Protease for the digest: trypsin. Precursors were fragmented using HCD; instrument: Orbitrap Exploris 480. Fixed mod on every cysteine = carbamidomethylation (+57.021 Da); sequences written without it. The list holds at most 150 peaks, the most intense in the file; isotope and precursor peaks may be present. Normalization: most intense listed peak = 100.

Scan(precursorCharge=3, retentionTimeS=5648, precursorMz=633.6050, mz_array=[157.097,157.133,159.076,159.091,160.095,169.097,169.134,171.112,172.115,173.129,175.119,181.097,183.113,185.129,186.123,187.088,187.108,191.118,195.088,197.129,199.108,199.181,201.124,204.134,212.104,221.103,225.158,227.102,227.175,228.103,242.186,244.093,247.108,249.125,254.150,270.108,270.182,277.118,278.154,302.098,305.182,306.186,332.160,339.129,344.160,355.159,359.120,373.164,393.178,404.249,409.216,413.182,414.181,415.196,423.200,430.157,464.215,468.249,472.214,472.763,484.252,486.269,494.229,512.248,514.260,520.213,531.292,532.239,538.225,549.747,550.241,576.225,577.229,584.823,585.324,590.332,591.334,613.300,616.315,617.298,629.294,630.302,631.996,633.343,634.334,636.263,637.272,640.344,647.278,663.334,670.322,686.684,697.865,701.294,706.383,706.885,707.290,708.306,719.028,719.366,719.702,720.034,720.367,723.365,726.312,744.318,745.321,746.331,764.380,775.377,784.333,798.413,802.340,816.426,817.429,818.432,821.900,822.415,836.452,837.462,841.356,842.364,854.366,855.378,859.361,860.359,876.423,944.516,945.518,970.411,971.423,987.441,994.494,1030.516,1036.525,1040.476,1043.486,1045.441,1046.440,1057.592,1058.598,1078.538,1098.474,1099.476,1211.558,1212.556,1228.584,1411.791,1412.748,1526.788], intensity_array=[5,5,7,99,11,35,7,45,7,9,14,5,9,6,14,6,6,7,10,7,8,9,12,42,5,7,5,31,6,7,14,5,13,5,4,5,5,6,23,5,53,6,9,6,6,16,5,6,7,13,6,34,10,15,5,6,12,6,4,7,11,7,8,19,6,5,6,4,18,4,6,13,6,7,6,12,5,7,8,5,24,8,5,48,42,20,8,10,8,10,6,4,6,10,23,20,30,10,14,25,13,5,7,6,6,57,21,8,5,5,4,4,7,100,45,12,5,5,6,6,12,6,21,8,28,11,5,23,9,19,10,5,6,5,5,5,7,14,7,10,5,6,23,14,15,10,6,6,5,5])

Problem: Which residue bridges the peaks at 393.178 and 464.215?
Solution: Measured gap 71.037 versus residue mass 71.037: a match to alanine (A).

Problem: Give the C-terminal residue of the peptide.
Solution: Lysine (K)

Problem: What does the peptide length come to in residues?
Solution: Residues: 17.

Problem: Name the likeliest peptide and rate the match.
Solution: HGLN[+0.9840]DYTGWFAGDADMK (fairly high)

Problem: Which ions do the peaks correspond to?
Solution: 278.154 is y2+; 393.178 is y3+; 464.215 is y4+; 636.263 is y6+; 707.290 is y7+; 854.366 is y8+; 195.088 is b2+; 423.200 is b4+; 212.104 is b4++; 538.225 is b5+; 701.294 is b6+; 802.340 is b7+; 859.361 is b8+; 1045.441 is b9+; 520.213 is b5-H2O+; 784.333 is b7-H2O+; 841.356 is b8-H2O+; 244.093 is internal-AGD; 302.098 is internal-DAD; 359.120 is internal-GDAD; 159.091 is immonium W; 160.095 is immonium W iso1; 842.364 is b8-H2O+ iso1; 860.359 is b8+ iso1; 1046.440 is b9+ iso1